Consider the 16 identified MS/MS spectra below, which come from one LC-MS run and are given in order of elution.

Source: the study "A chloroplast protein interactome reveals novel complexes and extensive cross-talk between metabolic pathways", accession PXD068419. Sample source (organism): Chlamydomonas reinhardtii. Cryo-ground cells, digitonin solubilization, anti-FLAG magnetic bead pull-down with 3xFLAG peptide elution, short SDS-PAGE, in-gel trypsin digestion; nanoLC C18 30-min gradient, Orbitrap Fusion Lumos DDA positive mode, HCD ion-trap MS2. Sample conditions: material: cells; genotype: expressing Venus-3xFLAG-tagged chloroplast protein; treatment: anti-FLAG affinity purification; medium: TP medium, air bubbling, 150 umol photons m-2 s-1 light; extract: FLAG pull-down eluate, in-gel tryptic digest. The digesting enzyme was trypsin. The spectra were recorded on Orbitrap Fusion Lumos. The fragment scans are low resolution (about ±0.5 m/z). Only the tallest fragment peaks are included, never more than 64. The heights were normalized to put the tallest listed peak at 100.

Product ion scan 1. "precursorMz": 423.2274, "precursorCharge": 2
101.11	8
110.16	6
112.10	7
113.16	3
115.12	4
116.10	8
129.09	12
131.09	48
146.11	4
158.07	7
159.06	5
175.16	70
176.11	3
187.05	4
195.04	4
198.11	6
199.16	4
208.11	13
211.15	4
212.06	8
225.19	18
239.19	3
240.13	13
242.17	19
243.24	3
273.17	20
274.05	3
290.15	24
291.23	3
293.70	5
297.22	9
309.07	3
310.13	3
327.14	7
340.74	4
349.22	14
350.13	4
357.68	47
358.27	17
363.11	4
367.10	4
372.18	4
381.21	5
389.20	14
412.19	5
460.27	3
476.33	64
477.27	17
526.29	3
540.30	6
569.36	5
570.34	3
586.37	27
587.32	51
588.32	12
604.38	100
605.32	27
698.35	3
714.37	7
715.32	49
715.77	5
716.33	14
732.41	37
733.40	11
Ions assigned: 175.16: y1 +R, 290.15: y2 +D, 389.20: y3 +V, 476.33: y4 +S, 604.38: y5 +Q, 732.41: y6 +Q, 242.17: b2 +IQ, 273.17: y2-NH3, 372.18: y3-NH3, 586.37: y5-H2O, 587.32: y5-NH3, 714.37: y6-H2O, 225.19: b2-NH3, 477.27: y4 iso1, 588.32: y5-NH3 iso1, 605.32: y5 iso1, 733.40: y6 iso1
Likeliest peptide: IQQSVDR
Reliability: 0.99

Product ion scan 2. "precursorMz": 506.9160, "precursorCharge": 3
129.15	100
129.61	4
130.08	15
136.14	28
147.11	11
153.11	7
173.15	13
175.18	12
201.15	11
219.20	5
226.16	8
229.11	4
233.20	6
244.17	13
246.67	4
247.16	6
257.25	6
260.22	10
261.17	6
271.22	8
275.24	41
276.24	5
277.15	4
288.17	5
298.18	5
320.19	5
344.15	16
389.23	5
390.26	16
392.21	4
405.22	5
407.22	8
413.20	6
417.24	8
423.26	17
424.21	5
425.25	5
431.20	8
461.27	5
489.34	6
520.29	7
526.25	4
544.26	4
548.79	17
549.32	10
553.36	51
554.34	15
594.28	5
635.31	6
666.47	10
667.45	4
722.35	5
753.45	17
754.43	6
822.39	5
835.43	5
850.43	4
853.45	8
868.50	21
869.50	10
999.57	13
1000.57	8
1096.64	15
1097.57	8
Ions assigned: 147.11: y1 +K, 275.24: y2 +K, 390.26: y3 +D, 553.36: y4 +Y, 666.47: y5 +I, 753.45: y6 +S, 868.50: y7 +D, 999.57: y8 +M, 1096.64: y9 +P, 548.79: y9 2+, 260.22: b2 +MK, 423.26: b3 +Y, 520.29: b4 +P, 853.45: b7 +MDS, 129.15: y1-H2O, 257.25: y2-H2O, 405.22: b3-H2O, 835.43: b7-H2O, 136.14: immonium Y, 424.21: b3 iso1, 554.34: y4 iso1, 667.45: y5 iso1, 754.43: y6 iso1, 869.50: y7 iso1, 1000.57: y8 iso1, 1097.57: y9 iso1
Likeliest peptide: MKYPMDSIYDKK
Reliability: 0.99

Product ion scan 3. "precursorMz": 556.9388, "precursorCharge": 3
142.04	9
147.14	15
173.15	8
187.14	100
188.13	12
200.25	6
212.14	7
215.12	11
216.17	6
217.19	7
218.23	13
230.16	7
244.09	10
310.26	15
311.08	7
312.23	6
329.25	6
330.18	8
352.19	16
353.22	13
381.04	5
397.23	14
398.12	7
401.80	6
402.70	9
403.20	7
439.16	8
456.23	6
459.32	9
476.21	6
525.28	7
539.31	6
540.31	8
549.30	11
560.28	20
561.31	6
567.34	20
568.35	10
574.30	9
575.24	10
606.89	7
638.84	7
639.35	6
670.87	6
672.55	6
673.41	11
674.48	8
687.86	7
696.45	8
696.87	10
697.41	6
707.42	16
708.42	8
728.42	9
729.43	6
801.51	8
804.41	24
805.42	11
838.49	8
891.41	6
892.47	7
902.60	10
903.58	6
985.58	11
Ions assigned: 147.14: y1 +K, 310.26: y2 +Y, 397.23: y3 +S, 560.28: y4 +Y, 707.42: y5 +F, 804.41: y6 +P, 402.70: y6 2+, 891.41: y7 +S, 215.12: b2 +TL, 352.19: b3 +H, 439.16: b4 +S, 567.34: b5 +Q, 549.30: b5-H2O, 187.14: a2, 539.31: a5, 561.31: y4 iso1, 708.42: y5 iso1, 805.42: y6 iso1
Likeliest peptide: TLHSQPNSPFYSYK
Reliability: 0.99

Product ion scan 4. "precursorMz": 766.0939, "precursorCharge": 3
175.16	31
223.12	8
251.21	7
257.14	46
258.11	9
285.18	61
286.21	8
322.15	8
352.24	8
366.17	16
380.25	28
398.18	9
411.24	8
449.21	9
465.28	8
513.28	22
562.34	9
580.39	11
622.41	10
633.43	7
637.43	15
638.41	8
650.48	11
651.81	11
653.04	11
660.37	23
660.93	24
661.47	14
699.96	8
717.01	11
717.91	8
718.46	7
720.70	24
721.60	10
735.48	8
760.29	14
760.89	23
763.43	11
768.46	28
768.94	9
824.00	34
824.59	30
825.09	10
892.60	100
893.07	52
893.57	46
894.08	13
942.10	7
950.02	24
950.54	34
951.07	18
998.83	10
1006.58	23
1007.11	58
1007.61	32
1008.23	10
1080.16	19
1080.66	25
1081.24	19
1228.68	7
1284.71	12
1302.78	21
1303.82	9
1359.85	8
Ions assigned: 175.16: y1 +R, 660.37: y12 2+, 717.01: y13 2+ +I, 824.00: y15 2+ +LT, 950.02: y17 2+ +DH, 1006.58: y18 2+ +I, 1080.16: y19 2+ +F, 720.70: y19 3+, 285.18: b2 +HF, 513.28: b4 +ID, 650.48: b5 +H, 763.43: b6 +L, 1302.78: y12-NH3, 380.25: b3-H2O, 257.14: a2 or b4 2+, 760.29: prec-H2O 3+, 1303.82: y12-NH3 iso1
Likeliest peptide: HFIDHLTIPSSRPGQPPLKR
Reliability: 0.99

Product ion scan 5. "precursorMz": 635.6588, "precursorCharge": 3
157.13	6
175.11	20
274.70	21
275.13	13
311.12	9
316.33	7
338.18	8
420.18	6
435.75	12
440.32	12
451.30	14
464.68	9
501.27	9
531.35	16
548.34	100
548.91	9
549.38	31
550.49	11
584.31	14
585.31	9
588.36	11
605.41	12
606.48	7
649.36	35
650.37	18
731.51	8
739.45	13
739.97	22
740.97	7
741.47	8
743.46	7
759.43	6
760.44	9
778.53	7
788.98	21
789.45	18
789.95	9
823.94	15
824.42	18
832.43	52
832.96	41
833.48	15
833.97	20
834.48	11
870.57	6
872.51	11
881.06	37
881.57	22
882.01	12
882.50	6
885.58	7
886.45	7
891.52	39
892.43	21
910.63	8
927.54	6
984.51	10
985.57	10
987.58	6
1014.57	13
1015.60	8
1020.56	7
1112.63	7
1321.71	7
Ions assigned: 175.11: y1 +R, 338.18: y2 +Y, 451.30: y3 +L, 548.34: y4 +P, 274.70: y4 2+, 649.36: y5 +T, 834.48: y7 +GQ, 891.52: y8 +G, 1020.56: y9 +E, 1321.71: y12 +PGF, 739.45: y13 2+ +R, 788.98: y14 2+ +V, 832.43: y15 2+ +S, 881.06: y16 2+ +P, 885.58: b9, 1014.57: b10 +E, 157.13: y1-H2O, 531.35: y4-NH3, 759.43: y6-H2O, 760.44: y6-NH3, 311.12: b4-H2O, 584.31: b6 or y10 2+, 650.37: y5 iso1, 892.43: y8 iso1, 1015.60: b10 iso1
Likeliest peptide: SGPSVRPGFEGGQTPLYR
Reliability: 0.99

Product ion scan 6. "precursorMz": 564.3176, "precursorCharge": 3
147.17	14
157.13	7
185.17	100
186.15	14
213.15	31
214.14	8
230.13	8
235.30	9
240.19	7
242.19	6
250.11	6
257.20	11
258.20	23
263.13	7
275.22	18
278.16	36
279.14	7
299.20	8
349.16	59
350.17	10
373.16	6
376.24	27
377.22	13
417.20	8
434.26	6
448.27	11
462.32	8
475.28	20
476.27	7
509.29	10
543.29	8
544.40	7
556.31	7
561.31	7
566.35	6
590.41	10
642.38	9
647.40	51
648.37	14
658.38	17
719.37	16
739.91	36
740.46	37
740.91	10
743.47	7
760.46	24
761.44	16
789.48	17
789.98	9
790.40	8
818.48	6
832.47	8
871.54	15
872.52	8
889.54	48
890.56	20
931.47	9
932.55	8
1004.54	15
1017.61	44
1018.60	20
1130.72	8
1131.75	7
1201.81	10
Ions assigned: 147.17: y1 +K, 275.22: y2 +Q, 475.28: y4 +VT, 590.41: y5 +D, 647.40: y6 +G, 760.46: y7 +I, 889.54: y8 +E, 1017.61: y9 +K, 509.29: y9 2+, 1130.72: y10 +L, 1201.81: y11 +A, 739.91: y13 2+ +YN, 789.48: y14 2+ +V, 213.15: b2 +IV, 561.31: b5 +YNA, 931.47: b8 +LKE, 257.20: y2-H2O, 258.20: y2-NH3, 743.47: y7-NH3, 543.29: b5-H2O, 185.17: a2, 462.32: a4, 376.24: y3 or b3, 658.38: y12 2+ or b12 2+, 476.27: y4 iso1, 648.37: y6 iso1, 890.56: y8 iso1, 1018.60: y9 iso1
Likeliest peptide: IVYNALKEIGDVTQK
Reliability: 0.99

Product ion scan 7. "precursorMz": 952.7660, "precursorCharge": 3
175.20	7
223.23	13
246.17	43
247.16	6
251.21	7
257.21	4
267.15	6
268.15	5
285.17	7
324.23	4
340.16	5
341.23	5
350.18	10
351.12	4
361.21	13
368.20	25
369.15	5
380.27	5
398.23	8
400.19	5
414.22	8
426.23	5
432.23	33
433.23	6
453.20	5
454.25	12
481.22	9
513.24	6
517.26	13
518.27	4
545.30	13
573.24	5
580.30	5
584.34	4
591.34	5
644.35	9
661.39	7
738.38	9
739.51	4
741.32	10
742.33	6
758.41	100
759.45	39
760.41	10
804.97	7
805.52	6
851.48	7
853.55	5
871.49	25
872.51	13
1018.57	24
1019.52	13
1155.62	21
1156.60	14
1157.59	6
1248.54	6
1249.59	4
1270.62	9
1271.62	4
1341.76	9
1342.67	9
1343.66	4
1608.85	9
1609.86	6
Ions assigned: 175.20: y1 +R, 246.17: y2 +A, 361.21: y3 +D, 661.39: y6 +AND, 758.41: y7 +P, 871.49: y8 +I, 1018.57: y9 +F, 1155.62: y10 +H, 1270.62: y11 +D, 1608.85: y15, 804.97: y15 2+, 738.38: y20 3+, 432.23: b3 +M(+15.99)FH, 545.30: b4 +I, 644.35: b5 +V, 1248.54: b10, 851.48: b15 2+, 573.24: y5-NH3, 414.22: b3-H2O, 267.15: a2, 517.26: a4, 741.32: b6-H2O or y7-NH3, 1341.76: y12 or b24 2+, 433.23: b3 iso1, 872.51: y8 iso1, 1019.52: y9 iso1, 1249.59: b10 iso1, 1271.62: y11 iso1, 1609.86: y15 iso1
Likeliest peptide: M(+15.99)FHIVDTNC(+57.02)NPGLADHFIPANDDAR
Reliability: 0.98

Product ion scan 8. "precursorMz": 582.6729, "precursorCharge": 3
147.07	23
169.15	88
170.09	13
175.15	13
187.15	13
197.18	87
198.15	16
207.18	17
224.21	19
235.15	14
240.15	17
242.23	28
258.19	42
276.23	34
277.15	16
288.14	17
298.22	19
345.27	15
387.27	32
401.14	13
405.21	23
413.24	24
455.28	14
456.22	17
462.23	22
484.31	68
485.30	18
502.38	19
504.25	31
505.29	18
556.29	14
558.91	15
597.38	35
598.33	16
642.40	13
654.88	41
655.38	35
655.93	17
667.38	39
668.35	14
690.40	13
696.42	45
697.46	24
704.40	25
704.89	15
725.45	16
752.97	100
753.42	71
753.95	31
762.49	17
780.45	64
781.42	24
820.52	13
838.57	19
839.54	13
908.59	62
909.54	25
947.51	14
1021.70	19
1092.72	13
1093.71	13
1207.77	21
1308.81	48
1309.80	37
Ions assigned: 147.07: y1 +K, 276.23: y2 +E, 405.21: y3 +E, 504.25: y4 +V, 667.38: y5 +Y, 780.45: y6 +L, 908.59: y7 +K, 1021.70: y8 +I, 1092.72: y9 +A, 1207.77: y10 +D, 1308.81: y11 +T, 654.88: y11 2+, 704.40: y12 2+ +V, 752.97: y13 2+ +P, 242.23: b2 +KL, 725.45: b7, 838.57: b8 +I, 258.19: y2-H2O, 387.27: y3-H2O, 762.49: y6-H2O, 224.21: b2-H2O, 820.52: b8-H2O, 502.38: y8-H2O 2+ or y13 3+, 668.35: y5 iso1, 781.42: y6 iso1, 839.54: b8 iso1, 909.54: y7 iso1, 1309.80: y11 iso1
Likeliest peptide: KLPVTDAIKLYVEEK
Reliability: 0.99

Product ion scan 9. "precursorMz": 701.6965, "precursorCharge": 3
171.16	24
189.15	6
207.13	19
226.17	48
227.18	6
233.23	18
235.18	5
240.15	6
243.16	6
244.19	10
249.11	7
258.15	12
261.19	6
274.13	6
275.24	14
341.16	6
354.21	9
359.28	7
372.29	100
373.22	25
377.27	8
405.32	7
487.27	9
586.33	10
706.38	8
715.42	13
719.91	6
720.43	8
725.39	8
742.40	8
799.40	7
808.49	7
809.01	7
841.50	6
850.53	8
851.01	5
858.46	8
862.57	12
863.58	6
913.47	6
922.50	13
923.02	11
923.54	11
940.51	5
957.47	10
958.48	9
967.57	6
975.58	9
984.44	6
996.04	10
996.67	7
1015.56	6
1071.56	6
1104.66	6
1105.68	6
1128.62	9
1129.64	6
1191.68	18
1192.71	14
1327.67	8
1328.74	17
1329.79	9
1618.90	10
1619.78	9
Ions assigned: 275.24: y2 +KK, 372.29: y3 +P, 487.27: y4 +D, 244.19: y4 2+, 586.33: y5 +V, 715.42: y6 +E, 862.57: y7 +F, 975.58: y8 +L, 1104.66: y9 +E, 1191.68: y10 +S, 1328.74: y11 +H, 171.16: b2 +LG, 258.15: b3 +S, 405.32: b4 +F, 1128.62: b10, 809.01: b14 2+, 354.21: y3-H2O, 719.91: y12-H2O 2+, 240.15: b3-H2O, 377.27: a4, 373.22: y3 iso1, 863.58: y7 iso1, 1129.64: b10 iso1, 1192.71: y10 iso1, 1329.79: y11 iso1
Likeliest peptide: LGSFLEQHSELFEVDPKK
Reliability: 0.99

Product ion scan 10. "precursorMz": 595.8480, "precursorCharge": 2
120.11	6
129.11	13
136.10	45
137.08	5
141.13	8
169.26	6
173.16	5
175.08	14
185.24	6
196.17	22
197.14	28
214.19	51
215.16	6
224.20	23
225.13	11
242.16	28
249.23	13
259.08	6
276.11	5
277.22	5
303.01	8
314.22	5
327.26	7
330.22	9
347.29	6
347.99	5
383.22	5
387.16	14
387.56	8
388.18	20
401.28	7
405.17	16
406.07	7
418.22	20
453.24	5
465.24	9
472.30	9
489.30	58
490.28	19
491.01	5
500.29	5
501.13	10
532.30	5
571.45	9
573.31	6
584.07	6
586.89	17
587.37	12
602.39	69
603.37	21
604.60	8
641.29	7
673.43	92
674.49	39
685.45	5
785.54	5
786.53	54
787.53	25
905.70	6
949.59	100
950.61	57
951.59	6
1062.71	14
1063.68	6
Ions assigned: 175.08: y1 +R, 276.11: y2 +T, 347.29: y3 +A, 418.22: y4 +A, 489.30: y5 +A, 602.39: y6 +L, 673.43: y7 +A, 786.53: y8 +L, 949.59: y9 +Y, 1062.71: y10 +L, 242.16: b2 +QL, 405.17: b3 +Y, 259.08: y2-NH3, 330.22: y3-NH3, 401.28: y4-NH3, 472.30: y5-NH3, 224.20: b2-H2O, 387.16: b3-H2O, 388.18: b3-NH3, 500.29: b4-H2O, 571.45: b5-H2O, 685.45: b6-NH3, 214.19: a2, 586.89: prec-H2O 2+, 136.10: immonium Y, 603.37: y6 iso1, 674.49: y7 iso1, 787.53: y8 iso1, 950.61: y9 iso1, 1063.68: y10 iso1
Likeliest peptide: QLYLALAAATR
Reliability: 0.99

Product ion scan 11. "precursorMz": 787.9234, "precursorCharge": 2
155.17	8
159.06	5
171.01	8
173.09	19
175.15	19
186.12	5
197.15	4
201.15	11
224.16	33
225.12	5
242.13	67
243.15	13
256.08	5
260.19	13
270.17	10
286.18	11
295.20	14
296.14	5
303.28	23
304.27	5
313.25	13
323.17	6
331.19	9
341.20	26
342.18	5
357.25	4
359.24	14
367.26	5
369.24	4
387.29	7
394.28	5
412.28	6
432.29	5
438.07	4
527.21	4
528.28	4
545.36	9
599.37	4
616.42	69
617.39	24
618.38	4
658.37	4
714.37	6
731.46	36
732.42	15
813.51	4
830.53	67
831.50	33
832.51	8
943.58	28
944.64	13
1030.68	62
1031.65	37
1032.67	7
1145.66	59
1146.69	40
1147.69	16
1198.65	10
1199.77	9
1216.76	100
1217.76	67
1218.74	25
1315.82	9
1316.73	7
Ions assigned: 175.15: y1 +R, 303.28: y2 +K, 432.29: y3 +E, 616.42: y5 +AL, 731.46: y6 +D, 830.53: y7 +V, 943.58: y8 +I, 1030.68: y9 +S, 1145.66: y10 +D, 1216.76: y11 +A, 1315.82: y12 +V, 658.37: y12 2+, 159.06: b2 +AS, 260.19: b3 +T, 359.24: b4 +V, 286.18: y2-NH3, 599.37: y5-NH3, 714.37: y6-NH3, 813.51: y7-NH3, 1198.65: y11-H2O, 242.13: b3-H2O, 341.20: b4-H2O, 412.28: b5-H2O, 527.21: b6-H2O, 331.19: a4, 545.36: b6 or y4, 617.39: y5 iso1, 732.42: y6 iso1, 831.50: y7 iso1, 944.64: y8 iso1, 1031.65: y9 iso1, 1146.69: y10 iso1, 1217.76: y11 iso1, 1316.73: y12 iso1
Likeliest peptide: ASTVADSIVDALEKR
Reliability: 0.99

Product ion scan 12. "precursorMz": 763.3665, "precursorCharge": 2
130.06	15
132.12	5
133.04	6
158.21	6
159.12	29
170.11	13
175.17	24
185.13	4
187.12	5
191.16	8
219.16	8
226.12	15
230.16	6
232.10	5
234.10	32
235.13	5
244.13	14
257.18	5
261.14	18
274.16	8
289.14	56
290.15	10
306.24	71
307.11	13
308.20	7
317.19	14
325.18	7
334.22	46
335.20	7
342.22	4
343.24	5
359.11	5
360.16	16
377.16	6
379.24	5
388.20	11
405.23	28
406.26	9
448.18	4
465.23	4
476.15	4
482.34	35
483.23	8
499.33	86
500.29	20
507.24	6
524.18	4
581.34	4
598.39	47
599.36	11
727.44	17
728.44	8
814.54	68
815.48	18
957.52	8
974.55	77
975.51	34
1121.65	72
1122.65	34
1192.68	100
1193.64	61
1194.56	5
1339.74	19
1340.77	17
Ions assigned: 175.17: y1 +R, 274.16: y2 +V, 499.33: y4 +PQ, 598.39: y5 +V, 727.44: y6 +E, 814.54: y7 +S, 974.55: y8 +C(+57.02), 1121.65: y9 +F, 1192.68: y10 +A, 1339.74: y11 +F, 334.22: b2 +WF, 405.23: b3 +A, 158.21: y1-NH3, 257.18: y2-NH3, 482.34: y4-NH3, 581.34: y5-NH3, 957.52: y8-NH3, 317.19: b2-NH3, 388.20: b3-NH3, 306.24: a2, 377.16: a3, 406.26: b3 iso1, 483.23: y4-NH3 iso1, 500.29: y4 iso1, 599.36: y5 iso1, 728.44: y6 iso1, 815.48: y7 iso1, 975.51: y8 iso1, 1122.65: y9 iso1, 1193.64: y10 iso1, 1340.77: y11 iso1
Likeliest peptide: WFAFC(+57.02)SEVPQVR
Reliability: 0.99

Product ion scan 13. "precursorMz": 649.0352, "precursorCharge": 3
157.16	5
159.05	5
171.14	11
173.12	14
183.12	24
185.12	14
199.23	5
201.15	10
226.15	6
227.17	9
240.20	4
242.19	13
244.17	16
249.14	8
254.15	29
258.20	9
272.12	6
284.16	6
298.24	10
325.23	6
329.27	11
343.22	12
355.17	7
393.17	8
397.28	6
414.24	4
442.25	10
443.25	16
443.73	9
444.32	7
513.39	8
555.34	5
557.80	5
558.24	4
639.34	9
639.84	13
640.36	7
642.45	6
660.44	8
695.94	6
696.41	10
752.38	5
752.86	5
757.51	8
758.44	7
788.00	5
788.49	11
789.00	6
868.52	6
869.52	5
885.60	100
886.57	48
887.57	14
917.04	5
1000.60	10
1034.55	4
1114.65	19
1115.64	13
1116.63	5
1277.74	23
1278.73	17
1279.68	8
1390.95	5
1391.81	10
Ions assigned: 244.17: y2 +PK, 513.39: y4 +RL, 660.44: y5 +F, 788.49: y6 +Q, 885.60: y7 +P, 443.25: y7 2+, 1000.60: y8 +D, 1114.65: y9 +N, 557.80: y9 2+, 1277.74: y10 +Y, 639.34: y10 2+, 695.94: y11 2+ +L, 752.38: y12 2+ +L, 788.00: y13 2+ +A, 201.15: b2 +LS, 272.12: b3 +A, 442.25: b5 +VA, 555.34: b6 +L, 226.15: y2-H2O, 227.17: y2-NH3, 642.45: y5-H2O, 868.52: y7-NH3, 183.12: b2-H2O, 254.15: b3-H2O, 173.12: a2, 343.22: a4, 886.57: y7 iso1, 1115.64: y9 iso1, 1278.73: y10 iso1
Likeliest peptide: LSAVALLYNDPQFRLPK
Reliability: 0.99

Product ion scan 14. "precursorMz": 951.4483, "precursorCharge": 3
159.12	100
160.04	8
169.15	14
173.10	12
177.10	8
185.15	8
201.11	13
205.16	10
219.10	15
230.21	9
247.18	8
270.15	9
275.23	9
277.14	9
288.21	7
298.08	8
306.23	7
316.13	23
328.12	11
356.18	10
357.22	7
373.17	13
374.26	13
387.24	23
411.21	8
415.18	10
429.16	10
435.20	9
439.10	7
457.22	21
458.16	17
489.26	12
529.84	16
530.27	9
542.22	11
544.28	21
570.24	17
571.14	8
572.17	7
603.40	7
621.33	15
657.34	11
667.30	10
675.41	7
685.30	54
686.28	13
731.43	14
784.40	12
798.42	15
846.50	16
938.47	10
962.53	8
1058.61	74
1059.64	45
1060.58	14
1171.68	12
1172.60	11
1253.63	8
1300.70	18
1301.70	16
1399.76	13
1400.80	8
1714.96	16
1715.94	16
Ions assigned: 275.23: y2 +KK, 489.26: y4 +DV, 731.43: y6 +EL, 846.50: y7 +D, 1058.61: y9 +PD, 529.84: y9 2+, 1171.68: y10 +L, 1300.70: y11 +E, 1399.76: y12 +V, 1714.96: y15 +PAF, 201.11: b2 +AE, 387.24: b3 +W, 657.34: b6-NH3, 173.10: a2, 159.12: immonium W, 1059.64: y9 iso1, 1172.60: y10 iso1, 1301.70: y11 iso1, 1400.80: y12 iso1, 1715.94: y15 iso1
Likeliest peptide: AEWADTGFEMPAFVELPDDELDVKK
Reliability: 0.99

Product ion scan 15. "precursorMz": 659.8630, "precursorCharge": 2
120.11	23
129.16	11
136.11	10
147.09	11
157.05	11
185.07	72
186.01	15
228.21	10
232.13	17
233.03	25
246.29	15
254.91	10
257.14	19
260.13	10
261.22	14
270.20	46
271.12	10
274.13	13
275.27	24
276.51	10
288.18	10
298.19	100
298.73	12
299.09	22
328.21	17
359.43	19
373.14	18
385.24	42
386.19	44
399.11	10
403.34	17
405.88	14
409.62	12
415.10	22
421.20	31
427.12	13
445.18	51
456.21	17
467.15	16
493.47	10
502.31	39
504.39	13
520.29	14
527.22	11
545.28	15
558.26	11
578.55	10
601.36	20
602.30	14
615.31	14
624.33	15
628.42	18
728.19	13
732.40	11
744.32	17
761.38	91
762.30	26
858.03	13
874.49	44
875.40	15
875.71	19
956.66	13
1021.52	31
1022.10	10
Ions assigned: 147.09: y1 +K, 275.27: y2 +Q, 403.34: y3 +Q, 502.31: y4 +V, 601.36: y5 +V, 761.38: y6 +C(+57.02), 874.49: y7 +I, 1021.52: y8 +F, 185.07: b2 +(+42.01)-AA, 298.19: b3 +L, 445.18: b4 +F, 558.26: b5 +I, 257.14: y2-H2O, 385.24: y3-H2O, 386.19: y3-NH3, 744.32: y6-NH3, 157.05: a2, 270.20: a3, 120.11: immonium F, 762.30: y6 iso1, 875.40: y7 iso1
Likeliest peptide: (+42.01)-AALFIC(+57.02)VVQQK
Reliability: 0.99

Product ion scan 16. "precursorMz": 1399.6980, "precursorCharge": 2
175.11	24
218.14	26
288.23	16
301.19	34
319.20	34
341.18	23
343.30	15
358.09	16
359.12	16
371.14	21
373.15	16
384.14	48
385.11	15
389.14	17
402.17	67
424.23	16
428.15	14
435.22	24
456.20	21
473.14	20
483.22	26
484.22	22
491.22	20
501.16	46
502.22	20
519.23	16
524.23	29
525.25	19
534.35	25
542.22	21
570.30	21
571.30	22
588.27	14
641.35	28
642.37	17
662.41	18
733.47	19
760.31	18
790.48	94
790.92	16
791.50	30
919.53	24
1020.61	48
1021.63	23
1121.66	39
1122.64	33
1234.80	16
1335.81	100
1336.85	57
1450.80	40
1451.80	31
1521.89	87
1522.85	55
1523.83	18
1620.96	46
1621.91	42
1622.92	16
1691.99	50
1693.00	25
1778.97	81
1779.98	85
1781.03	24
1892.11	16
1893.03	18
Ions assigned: 175.11: y1 +R, 288.23: y2 +L, 435.22: y3 +F, 534.35: y4 +V, 662.41: y5 +Q, 733.47: y6 +A, 790.48: y7 +G, 919.53: y8 +E, 1020.61: y9 +T, 1121.66: y10 +T, 1234.80: y11 +L, 1335.81: y12 +T, 1450.80: y13 +D, 1521.89: y14 +A, 1620.96: y15 +V, 1691.99: y16 +A, 1778.97: y17 +S, 1892.11: y18 +I, 218.14: b2 +C(+57.02)G, 319.20: b3 +T, 519.23: b5 +TV, 301.19: b3-H2O, 402.17: b4-H2O, 588.27: b6-H2O, 760.31: b8-H2O, 491.22: a5, 1021.63: y9 iso1, 1122.64: y10 iso1, 1336.85: y12 iso1, 1451.80: y13 iso1, 1522.85: y14 iso1, 1621.91: y15 iso1, 1693.00: y16 iso1, 1779.98: y17 iso1, 1893.03: y18 iso1
Likeliest peptide: C(+57.02)GTTVSATEISAVADTLTTEGAQVFLR
Reliability: 0.99